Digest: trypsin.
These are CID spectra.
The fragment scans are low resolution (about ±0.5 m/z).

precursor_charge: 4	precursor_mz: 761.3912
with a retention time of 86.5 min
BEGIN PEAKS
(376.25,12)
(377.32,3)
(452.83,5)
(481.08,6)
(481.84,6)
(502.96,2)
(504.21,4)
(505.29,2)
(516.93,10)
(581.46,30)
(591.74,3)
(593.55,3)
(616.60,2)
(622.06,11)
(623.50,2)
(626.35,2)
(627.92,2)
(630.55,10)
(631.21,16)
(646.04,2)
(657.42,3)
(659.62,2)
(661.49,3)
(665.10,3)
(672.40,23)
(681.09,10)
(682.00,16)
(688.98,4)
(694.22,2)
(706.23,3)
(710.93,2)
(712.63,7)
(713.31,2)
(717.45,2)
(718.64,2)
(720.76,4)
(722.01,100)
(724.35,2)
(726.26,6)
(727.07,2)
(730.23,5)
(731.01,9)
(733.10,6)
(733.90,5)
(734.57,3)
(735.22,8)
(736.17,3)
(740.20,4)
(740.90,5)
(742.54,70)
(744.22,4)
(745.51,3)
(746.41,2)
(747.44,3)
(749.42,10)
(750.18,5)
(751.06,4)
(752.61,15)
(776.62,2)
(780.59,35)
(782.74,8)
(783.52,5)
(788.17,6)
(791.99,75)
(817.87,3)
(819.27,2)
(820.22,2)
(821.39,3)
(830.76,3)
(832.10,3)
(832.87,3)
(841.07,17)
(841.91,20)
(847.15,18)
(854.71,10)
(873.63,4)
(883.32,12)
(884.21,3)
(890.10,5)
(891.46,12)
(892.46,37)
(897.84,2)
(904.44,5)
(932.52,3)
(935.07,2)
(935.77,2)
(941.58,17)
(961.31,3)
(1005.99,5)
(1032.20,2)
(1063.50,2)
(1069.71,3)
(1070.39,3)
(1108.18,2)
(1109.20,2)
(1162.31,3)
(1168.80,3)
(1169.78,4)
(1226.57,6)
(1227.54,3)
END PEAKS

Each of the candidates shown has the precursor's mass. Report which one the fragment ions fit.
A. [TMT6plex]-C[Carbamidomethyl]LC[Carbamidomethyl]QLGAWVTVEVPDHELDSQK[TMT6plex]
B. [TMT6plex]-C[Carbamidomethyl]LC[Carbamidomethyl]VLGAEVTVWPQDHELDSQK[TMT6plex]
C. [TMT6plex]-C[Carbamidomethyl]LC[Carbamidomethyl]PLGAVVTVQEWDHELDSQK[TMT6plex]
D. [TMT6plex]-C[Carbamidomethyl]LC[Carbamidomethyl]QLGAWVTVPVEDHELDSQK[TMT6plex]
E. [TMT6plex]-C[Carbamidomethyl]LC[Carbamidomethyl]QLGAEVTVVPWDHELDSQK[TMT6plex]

E = [TMT6plex]-C[Carbamidomethyl]LC[Carbamidomethyl]QLGAEVTVVPWDHELDSQK[TMT6plex]. Matches (b and y ions) = 17 for A, 13 for B, 14 for C, 18 for D and 23 for E.

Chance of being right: 99%
Annotation: 376.25 [y1], 742.54 [y10²⁺], 791.99 [y11²⁺], 892.46 [y13²⁺], 941.58 [y14²⁺], 904.44 [b5], 516.93 [b7²⁺], 581.46 [b8²⁺], 731.01 [b11²⁺], 780.59 [b12²⁺], 722.01 [b11-H2O²⁺], 377.32 [y1 isotope]